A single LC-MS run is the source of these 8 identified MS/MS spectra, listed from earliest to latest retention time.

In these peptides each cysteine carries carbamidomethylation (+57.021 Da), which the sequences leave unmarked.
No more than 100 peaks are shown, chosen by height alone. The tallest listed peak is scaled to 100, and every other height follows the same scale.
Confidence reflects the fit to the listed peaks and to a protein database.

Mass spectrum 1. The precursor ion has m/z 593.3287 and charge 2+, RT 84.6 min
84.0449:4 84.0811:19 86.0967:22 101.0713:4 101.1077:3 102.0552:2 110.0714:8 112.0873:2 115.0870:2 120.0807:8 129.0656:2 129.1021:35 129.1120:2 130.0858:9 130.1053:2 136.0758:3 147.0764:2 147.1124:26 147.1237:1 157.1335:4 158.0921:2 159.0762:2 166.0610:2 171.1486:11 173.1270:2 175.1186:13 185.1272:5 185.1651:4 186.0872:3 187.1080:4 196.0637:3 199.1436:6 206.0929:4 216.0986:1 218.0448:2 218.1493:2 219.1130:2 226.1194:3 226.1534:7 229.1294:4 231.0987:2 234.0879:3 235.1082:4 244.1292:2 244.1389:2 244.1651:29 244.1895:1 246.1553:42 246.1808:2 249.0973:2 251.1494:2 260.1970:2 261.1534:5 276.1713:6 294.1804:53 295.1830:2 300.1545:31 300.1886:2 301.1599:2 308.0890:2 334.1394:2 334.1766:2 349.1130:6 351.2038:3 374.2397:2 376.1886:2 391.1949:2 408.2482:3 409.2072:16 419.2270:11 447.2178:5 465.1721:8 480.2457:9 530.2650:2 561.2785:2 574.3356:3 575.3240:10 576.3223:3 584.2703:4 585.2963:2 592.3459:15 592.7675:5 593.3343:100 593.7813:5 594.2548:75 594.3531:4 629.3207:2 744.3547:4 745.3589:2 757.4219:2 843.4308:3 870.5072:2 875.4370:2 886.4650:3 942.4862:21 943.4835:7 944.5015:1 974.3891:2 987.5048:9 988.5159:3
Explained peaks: 84.0449 imm. E-H2O, 84.0811 imm. K-NH3, 86.0967 imm. L/I, 101.1077 imm. K, 102.0552 imm. E, 112.0873 imm. R-NH3, 129.1021 y1-H2O, 129.1120 imm. R, 130.0858 y1-NH3, 130.1053 y1-H2O isotope, 147.1124 y1, 171.1486 a2, 199.1436 b2, 226.1534 y2-H2O, 244.1651 y2, 300.1886 b3, 757.4219 y6, 886.4650 y7, 942.4862 b8, 943.4835 b8 isotope, 987.5048 y8, 988.5159 y8 isotope
Leading candidate: VVTEIERDPK
Match confidence: 0.98
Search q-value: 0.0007
Protein match: Envoplakin (evplb, A0AC58J0P1)
Protein's organism: Danio rerio

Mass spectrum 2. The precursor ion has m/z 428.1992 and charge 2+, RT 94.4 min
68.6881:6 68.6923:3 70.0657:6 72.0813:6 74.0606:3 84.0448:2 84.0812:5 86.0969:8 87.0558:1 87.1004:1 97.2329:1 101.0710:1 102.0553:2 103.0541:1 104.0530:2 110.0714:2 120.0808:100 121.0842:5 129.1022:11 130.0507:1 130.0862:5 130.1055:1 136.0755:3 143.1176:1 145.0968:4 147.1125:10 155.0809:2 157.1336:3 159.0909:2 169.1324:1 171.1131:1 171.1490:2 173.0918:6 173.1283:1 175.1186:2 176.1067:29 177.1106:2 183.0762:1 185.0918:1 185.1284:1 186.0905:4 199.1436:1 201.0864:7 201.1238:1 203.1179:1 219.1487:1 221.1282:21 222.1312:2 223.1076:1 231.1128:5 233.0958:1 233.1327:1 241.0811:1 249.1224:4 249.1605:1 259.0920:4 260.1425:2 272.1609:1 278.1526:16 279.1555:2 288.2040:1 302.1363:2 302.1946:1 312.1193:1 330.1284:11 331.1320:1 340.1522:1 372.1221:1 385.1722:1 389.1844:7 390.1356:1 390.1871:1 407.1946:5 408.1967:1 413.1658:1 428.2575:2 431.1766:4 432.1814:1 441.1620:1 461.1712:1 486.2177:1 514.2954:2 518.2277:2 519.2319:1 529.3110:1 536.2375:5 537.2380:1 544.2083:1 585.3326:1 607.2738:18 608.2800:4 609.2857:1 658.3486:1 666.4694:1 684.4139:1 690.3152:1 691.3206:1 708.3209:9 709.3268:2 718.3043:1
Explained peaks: 74.0606 imm. T, 84.0448 imm. E-H2O, 84.0812 imm. K-NH3, 102.0553 imm. E, 104.0530 imm. M, 120.0808 imm. F, 121.0842 imm. F isotope, 129.1022 y1-H2O, 130.0862 y1-NH3, 130.1055 y1-H2O isotope, 145.0968 int TA-CO, 147.1125 y1, 155.0809 int TA-H2O, 173.0918 int TA, 183.0762 int AE-H2O, 201.0864 int AE, 221.1282 a2, 222.1312 a2 isotope, 231.1128 b2-H2O, 241.0811 int EE-H2O, 249.1224 b2, 259.0920 int EE, 260.1425 y2-H2O, 278.1526 y2, 279.1555 y2 isotope, 302.1363 int TAE, 312.1193 int AEE-H2O, 330.1284 int AEE, 331.1320 int AEE isotope, 389.1844 y3-H2O, 390.1871 y3-H2O isotope, 407.1946 y3, 408.1967 y3 isotope, 431.1766 int TAEE, 432.1814 int TAEE isotope, 461.1712 int AEEM, 518.2277 y4-H2O, 519.2319 y4-H2O isotope, 536.2375 y4, 537.2380 y4 isotope, 607.2738 y5, 608.2800 y5 isotope, 609.2857 y5 2nd isotope, 690.3152 y6-H2O, 691.3206 y6-H2O isotope, 708.3209 y6, 709.3268 y6 isotope
Leading candidate: FTAEEMK
Match confidence: 0.99
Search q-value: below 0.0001

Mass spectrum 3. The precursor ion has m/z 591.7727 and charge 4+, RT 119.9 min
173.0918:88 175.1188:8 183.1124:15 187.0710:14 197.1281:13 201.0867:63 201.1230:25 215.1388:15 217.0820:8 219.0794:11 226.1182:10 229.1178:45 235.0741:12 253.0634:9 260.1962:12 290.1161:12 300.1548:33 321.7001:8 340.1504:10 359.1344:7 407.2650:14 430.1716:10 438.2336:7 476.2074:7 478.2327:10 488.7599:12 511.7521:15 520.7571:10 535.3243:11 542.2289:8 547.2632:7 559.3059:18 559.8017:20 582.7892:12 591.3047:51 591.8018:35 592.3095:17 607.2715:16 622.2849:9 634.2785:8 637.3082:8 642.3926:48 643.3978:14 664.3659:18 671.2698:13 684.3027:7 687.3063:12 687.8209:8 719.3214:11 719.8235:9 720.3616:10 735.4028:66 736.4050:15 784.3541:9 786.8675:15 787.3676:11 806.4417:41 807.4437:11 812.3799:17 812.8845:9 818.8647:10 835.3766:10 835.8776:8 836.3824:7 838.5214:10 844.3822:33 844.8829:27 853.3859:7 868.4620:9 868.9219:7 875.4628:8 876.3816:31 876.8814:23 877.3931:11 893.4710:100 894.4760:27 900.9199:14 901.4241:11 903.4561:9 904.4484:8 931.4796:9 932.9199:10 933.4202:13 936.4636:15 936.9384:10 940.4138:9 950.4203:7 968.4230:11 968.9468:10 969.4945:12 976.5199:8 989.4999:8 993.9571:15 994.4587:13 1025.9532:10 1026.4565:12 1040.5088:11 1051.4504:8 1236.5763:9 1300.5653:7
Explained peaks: 173.0918 a2, 201.0867 b2, 300.1548 int LDA, 478.2327 y4-CH4SO, 542.2289 y4, 607.2715 y5-CH4SO, 622.2849 y10 2+, 671.2698 y5, 684.3027 y18 3+, 719.3214 y12 2+, 719.8235 y12 2+ isotope, 720.3616 y6-CH4SO, 784.3541 y6, 786.8675 y14-CH4SO 2+, 787.3676 y14-CH4SO 2+ isotope, 818.8647 y14 2+, 844.3822 y15-CH4SO 2+, 844.8829 y15-CH4SO 2+ isotope, 876.3816 y15 2+, 876.8814 y15 2+ isotope, 900.9199 y16-CH4SO 2+, 901.4241 y16-CH4SO 2+ isotope, 932.9199 y16 2+, 933.4202 y16 2+ isotope, 993.9571 y18-CH4SO 2+, 994.4587 y18-CH4SO 2+ isotope, 1025.9532 y18 2+, 1026.4565 y18 2+ isotope, 1236.5763 y11-CH4SO, 1300.5653 y11
Leading candidate: AELDALDAQHGKTDDIEM(+15.99)M(+15.99)TK
Match confidence: 0.99
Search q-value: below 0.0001
Protein match: Amino acid transporter (slc1a2b, A0A8N7UZX7)
Protein's organism: Danio rerio

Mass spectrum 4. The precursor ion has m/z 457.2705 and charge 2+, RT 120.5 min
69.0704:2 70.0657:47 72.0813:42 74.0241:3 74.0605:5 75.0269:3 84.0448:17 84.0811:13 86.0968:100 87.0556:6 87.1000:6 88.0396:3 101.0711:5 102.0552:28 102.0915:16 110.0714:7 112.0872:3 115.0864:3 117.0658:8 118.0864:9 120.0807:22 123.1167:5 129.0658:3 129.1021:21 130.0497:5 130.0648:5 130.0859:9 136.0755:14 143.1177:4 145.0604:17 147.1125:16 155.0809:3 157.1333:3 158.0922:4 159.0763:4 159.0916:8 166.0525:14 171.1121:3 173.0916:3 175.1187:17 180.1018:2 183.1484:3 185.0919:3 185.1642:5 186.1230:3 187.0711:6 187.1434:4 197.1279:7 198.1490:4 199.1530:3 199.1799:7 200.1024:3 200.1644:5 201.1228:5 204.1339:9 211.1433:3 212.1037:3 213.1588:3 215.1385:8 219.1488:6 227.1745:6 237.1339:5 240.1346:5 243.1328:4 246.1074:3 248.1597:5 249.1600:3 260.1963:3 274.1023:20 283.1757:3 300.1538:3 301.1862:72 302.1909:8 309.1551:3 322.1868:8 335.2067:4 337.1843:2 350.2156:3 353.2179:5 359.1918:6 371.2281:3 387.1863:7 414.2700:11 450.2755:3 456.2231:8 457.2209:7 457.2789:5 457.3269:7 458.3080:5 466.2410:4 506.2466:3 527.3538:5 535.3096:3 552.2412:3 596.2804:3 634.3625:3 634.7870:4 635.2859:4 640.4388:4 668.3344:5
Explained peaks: 70.0657 imm. P, 84.0448 imm. E-H2O, 84.0811 imm. K-NH3, 86.0968 imm. L/I, 87.1000 imm. L/I isotope, 102.0552 imm. E, 117.0658 a2, 129.1021 y1-H2O, 130.0859 y1-NH3, 145.0604 b2, 147.1125 y1, 186.1230 y2-H2O, 204.1339 y2, 246.1074 a3, 274.1023 b3, 283.1757 y3-H2O, 300.1538 int GEI, 301.1862 y3, 302.1909 y3 isotope, 359.1918 a4, 387.1863 b4, 414.2700 y4, 527.3538 y5, 640.4388 y6
Leading candidate: SGEIIIPGK
Match confidence: 0.99
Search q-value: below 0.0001
Protein match: SRC kinase signaling inhibitor 1 isoform X1 (srcin1a, A0AC58J2Z9)
Protein's organism: Danio rerio

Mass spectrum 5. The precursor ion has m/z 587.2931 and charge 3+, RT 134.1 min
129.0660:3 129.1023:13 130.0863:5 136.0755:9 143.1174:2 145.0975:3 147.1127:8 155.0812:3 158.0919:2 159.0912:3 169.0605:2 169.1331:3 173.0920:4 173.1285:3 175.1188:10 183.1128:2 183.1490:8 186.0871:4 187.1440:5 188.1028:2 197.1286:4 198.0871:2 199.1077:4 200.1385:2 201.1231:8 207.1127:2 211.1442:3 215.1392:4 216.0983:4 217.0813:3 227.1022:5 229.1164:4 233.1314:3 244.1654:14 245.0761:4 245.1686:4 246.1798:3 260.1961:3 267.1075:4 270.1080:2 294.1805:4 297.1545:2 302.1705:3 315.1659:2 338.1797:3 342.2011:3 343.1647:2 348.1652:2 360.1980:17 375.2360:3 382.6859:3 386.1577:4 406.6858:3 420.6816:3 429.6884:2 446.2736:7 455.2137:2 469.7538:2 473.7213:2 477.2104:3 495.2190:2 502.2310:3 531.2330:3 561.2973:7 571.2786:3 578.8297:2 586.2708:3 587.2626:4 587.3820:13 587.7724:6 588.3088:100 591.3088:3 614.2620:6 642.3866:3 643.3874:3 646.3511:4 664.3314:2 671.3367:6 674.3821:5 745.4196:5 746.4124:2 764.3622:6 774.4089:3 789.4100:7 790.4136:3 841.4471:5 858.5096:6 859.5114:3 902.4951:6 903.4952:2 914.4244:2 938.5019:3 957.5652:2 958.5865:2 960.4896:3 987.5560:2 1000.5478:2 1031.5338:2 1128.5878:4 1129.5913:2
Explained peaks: 158.0919 y1-NH3, 175.1188 y1, 201.1231 a2, 229.1164 b2, 338.1797 a3, 342.2011 int IDL, 348.1652 b3-H2O, 375.2360 y3, 420.6816 b7-H2O 2+, 429.6884 b7 2+, 446.2736 y4, 455.2137 int PEID, 477.2104 b4-H2O, 495.2190 b4, 561.2973 y5, 614.2620 b5-H2O, 674.3821 y6, 789.4100 y7, 790.4136 y7 isotope, 902.4951 y8, 903.4952 y8 isotope, 1031.5338 y9, 1128.5878 y10, 1129.5913 y10 isotope
Leading candidate: EVHEHPEIDLDASLR
Match confidence: 0.99
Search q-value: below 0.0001
Protein match: Titin isoform X1 (ttn.2, A0AC58GHF7)
Protein's organism: Danio rerio

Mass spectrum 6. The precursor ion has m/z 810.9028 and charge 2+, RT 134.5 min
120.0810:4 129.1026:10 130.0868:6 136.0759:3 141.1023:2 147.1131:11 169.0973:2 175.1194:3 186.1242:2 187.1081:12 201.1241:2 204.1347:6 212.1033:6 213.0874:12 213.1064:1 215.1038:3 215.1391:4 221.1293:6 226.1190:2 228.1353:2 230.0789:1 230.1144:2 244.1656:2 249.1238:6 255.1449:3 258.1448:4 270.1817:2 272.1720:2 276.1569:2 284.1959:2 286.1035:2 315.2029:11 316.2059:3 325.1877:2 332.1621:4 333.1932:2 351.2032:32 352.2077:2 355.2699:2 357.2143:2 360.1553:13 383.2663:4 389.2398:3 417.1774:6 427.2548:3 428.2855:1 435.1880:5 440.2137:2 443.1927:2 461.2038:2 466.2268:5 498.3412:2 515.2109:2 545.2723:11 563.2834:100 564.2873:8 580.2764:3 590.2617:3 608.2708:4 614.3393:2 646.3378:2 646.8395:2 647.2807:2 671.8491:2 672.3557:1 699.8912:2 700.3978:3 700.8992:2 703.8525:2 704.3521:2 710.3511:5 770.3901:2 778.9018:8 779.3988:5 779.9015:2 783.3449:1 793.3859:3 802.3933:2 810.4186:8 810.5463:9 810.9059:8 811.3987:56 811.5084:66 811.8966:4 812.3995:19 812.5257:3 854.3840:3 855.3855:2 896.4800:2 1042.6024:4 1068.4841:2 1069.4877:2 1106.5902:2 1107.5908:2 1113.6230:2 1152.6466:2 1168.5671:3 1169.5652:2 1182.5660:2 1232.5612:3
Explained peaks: 129.1026 y1-H2O, 130.0868 y1-NH3, 147.1131 y1, 187.1081 a2, 215.1038 b2, 258.1448 y2-H2O, 276.1569 y2, 389.2398 y3, 515.2109 b5, 608.2708 b11-NH3 2+, 614.3393 y11-CH4SO 2+, 646.3378 y11 2+, 646.8395 y11 2+ isotope, 671.8491 y12-CH4SO 2+, 672.3557 y12-CH4SO 2+ isotope, 703.8525 y12 2+, 704.3521 y12 2+ isotope, 778.9018 parent-CH4SO 2+, 779.3988 parent-CH4SO 2+ isotope, 779.9015 parent-CH4SO 2+ 2nd isotope, 802.3933 parent-NH3 2+, 810.9059 parent 2+, 1106.5902 y9, 1107.5908 y9 isotope, 1113.6230 y10-CH4SO, 1168.5671 b11-CH4SO, 1169.5652 b11-CH4SO isotope, 1232.5612 b11
Leading candidate: DVDNASM(+15.99)VRLDLEK
Match confidence: 0.90
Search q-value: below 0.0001
Protein match: Internexin neuronal intermediate filament protein, alpha b (inab, F1Q8F1)
Protein's organism: Danio rerio

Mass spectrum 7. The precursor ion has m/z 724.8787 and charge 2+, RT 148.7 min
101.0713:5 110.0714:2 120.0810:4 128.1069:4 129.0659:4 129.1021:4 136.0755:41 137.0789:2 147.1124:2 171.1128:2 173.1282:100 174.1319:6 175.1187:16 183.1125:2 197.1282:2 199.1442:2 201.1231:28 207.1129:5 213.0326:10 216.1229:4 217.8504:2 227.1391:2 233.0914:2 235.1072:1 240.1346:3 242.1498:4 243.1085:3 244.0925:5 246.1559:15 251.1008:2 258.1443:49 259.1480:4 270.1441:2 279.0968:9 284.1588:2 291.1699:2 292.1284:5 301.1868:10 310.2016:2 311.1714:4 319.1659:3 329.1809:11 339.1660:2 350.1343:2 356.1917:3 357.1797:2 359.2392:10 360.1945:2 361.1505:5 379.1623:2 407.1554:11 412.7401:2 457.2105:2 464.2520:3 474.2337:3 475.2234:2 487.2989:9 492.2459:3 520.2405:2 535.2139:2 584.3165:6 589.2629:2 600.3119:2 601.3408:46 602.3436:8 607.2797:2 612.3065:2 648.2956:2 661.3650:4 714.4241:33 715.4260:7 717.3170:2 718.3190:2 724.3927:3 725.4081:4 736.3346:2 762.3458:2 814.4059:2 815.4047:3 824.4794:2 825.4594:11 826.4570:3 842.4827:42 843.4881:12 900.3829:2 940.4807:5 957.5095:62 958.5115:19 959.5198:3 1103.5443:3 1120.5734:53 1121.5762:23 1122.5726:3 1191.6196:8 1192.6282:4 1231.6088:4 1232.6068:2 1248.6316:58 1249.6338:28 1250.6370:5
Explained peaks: 101.0713 imm. Q, 129.0659 int GA, 136.0755 imm. Y, 137.0789 imm. Y isotope, 171.1128 int IG, 173.1282 a2, 174.1319 a2 isotope, 175.1187 y1, 183.1125 b2-H2O, 201.1231 b2, 207.1129 int AY-CO, 235.1072 int AY, 240.1346 b3-H2O, 242.1498 int QI, 243.1085 int NQ, 244.0925 int DQ, 246.1559 y2, 251.1008 int YD-CO, 258.1443 b3, 259.1480 b3 isotope, 279.0968 int YD, 292.1284 int GAY, 301.1868 a4, 311.1714 b4-H2O, 329.1809 b4, 350.1343 int AYD, 356.1917 int QIN, 359.2392 y3, 407.1554 int YDQ, 464.2520 a5, 474.2337 b5-H2O, 487.2989 y4, 492.2459 b5, 520.2405 int YDQI, 584.3165 y5-NH3, 589.2629 b6-H2O, 601.3408 y5, 602.3436 y5 isotope, 714.4241 y6, 715.4260 y6 isotope, 717.3170 b7-H2O, 718.3190 b7-H2O isotope, 825.4594 y7-NH3, 826.4570 y7-NH3 isotope, 842.4827 y7, 843.4881 y7 isotope, 940.4807 y8-NH3, 957.5095 y8, 958.5115 y8 isotope, 959.5198 y8 2nd isotope, 1103.5443 y9-NH3, 1120.5734 y9, 1121.5762 y9 isotope, 1122.5726 y9 2nd isotope, 1191.6196 y10, 1192.6282 y10 isotope, 1231.6088 y11-NH3, 1232.6068 y11-NH3 isotope, 1248.6316 y11, 1249.6338 y11 isotope, 1250.6370 y11 2nd isotope
Leading candidate: SIGAYDQINQLAR
Match confidence: 0.99
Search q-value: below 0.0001
Protein match: Otospiralin (otos, A0A286Y9F3)
Protein's organism: Danio rerio

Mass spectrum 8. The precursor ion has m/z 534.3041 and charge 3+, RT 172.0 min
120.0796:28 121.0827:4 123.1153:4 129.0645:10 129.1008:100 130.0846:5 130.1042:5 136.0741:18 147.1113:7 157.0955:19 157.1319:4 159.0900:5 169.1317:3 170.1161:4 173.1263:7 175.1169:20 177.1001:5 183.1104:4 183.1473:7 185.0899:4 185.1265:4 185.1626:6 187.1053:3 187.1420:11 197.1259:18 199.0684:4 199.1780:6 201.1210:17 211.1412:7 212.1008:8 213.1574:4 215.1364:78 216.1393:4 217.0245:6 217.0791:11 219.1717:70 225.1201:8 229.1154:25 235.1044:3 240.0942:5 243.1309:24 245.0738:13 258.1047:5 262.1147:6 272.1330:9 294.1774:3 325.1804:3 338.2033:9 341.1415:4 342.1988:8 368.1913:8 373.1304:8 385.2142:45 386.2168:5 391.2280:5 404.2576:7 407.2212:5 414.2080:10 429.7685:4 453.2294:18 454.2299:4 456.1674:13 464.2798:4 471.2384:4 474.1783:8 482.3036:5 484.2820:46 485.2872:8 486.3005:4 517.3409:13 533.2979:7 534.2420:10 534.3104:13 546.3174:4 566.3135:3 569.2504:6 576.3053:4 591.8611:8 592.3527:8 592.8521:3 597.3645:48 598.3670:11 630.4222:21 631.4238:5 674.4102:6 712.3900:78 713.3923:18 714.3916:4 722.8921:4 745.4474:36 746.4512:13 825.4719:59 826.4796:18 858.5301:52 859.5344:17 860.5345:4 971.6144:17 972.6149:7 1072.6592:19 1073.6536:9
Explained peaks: 129.1008 a2, 130.1042 a2 isotope, 157.0955 b2, 175.1169 y1, 342.1988 int IID, 373.1304 int DEQ, 404.2576 y3, 429.7685 y7 2+, 474.1783 int DEQT, 517.3409 y4, 591.8611 y10-H2O 2+, 592.3527 y10-NH3 2+, 592.8521 y10-NH3 2+ isotope, 630.4222 y5, 631.4238 y5 isotope, 722.8921 y12 2+, 745.4474 y6, 746.4512 y6 isotope, 858.5301 y7, 859.5344 y7 isotope, 860.5345 y7 2nd isotope, 971.6144 y8, 972.6149 y8 isotope, 1072.6592 y9, 1073.6536 y9 isotope
Leading candidate: GVDEQTIIDILTKR
Match confidence: 0.99
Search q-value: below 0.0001
Protein match: Annexin (anxa2a, Q804G9)
Protein's organism: Danio rerio

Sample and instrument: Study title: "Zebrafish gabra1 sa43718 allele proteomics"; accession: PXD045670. This sample is of Danio rerio origin. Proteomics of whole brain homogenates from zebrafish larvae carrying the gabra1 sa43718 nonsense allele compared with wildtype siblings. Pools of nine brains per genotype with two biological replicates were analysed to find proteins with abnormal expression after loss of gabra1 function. Conditions of this sample: material: whole brain homogenate. Protease: trypsin. For these measurements the instrument was Q Exactive.